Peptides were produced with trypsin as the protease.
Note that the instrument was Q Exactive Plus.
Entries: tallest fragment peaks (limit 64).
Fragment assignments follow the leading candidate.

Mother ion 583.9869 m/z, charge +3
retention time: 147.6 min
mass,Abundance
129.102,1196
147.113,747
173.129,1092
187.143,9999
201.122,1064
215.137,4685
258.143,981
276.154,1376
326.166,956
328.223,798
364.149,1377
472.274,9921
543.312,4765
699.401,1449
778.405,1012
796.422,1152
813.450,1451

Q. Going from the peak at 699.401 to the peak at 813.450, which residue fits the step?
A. gap=114.049; residue=asparagine (N); residue mass=114.043

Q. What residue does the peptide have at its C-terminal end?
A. That is lysine (K).

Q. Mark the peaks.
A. 129.10 [y1-H2O], 147.11 [y1], 187.14 [a2], 215.14 [b2], 258.14 [y2-H2O], 276.15 [y2], 328.22 [b3], 364.15 [internal-FDT], 472.27 [y4], 543.31 [y5], 699.40 [y7], 796.42 [y8-NH3], 813.45 [y8]

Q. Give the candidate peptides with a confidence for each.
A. TILFDTFVNGVAPVEK (high)